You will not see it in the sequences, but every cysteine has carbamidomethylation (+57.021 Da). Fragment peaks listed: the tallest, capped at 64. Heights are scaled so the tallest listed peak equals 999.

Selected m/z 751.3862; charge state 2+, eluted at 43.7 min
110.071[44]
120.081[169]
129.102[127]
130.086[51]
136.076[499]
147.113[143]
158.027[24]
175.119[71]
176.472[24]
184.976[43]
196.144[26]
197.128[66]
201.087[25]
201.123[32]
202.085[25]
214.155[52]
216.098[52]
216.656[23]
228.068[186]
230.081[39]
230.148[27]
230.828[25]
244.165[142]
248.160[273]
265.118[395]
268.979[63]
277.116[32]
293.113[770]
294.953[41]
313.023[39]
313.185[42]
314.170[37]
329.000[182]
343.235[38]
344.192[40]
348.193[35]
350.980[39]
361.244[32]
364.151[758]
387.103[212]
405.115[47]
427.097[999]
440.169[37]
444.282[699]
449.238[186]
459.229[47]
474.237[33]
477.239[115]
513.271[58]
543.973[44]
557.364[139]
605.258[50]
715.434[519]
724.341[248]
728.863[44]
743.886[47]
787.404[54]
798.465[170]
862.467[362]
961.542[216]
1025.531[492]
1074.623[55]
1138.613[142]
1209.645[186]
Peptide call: YEALYM[Oxidation]GTLPVTK
Chance of being right: 99%
Elemental formula: C69H108N14O21S
Precursor error: +2.9 ppm
Share of listed intensity explained: 65%
Cleavages seen: 9 of 12
Source protein: Amyloid-beta A4 precursor protein-binding family B member 3 (APBB3, O95704)
Taxon: Homo sapiens
Ion assignments:
110.071[44] = unassigned
120.081[169] = unassigned
129.102[127] = y1-H2O
130.086[51] = y1-NH3
136.076[499] = Imm-Y
147.113[143] = y1
158.027[24] = unassigned
175.119[71] = unassigned
176.472[24] = unassigned
184.976[43] = unassigned
196.144[26] = unassigned
197.128[66] = int(PV)
201.087[25] = int(EA)
201.123[32] = int(VT)
202.085[25] = unassigned
214.155[52] = unassigned
216.098[52] = unassigned
216.656[23] = unassigned
228.068[186] = unassigned
230.081[39] = unassigned
230.148[27] = y2-H2O
230.828[25] = unassigned
244.165[142] = unassigned
248.160[273] = y2
265.118[395] = a2
268.979[63] = unassigned
277.116[32] = unassigned
293.113[770] = b2
294.953[41] = unassigned
313.023[39] = unassigned
313.185[42] = unassigned
314.170[37] = int(EAL)
329.000[182] = unassigned
343.235[38] = unassigned
344.192[40] = unassigned
348.193[35] = int(ALY)
350.980[39] = unassigned
361.244[32] = unassigned
364.151[758] = b3
387.103[212] = unassigned
405.115[47] = unassigned
427.097[999] = unassigned
440.169[37] = unassigned
444.282[699] = y4
449.238[186] = a4
459.229[47] = b4-H2O
474.237[33] = unassigned
477.239[115] = b4
513.271[58] = y9 2+
543.973[44] = unassigned
557.364[139] = y5
605.258[50] = unassigned
715.434[519] = y7
724.341[248] = unassigned
728.863[44] = unassigned
743.886[47] = unassigned
787.404[54] = unassigned
798.465[170] = y8-CH4SO
862.467[362] = y8
961.542[216] = unassigned
1025.531[492] = y9
1074.623[55] = y10-CH4SO
1138.613[142] = y10
1209.645[186] = y11

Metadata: The sample is from Homo sapiens. Proteins were proteolysed with trypsin. Fragment ions were generated by HCD.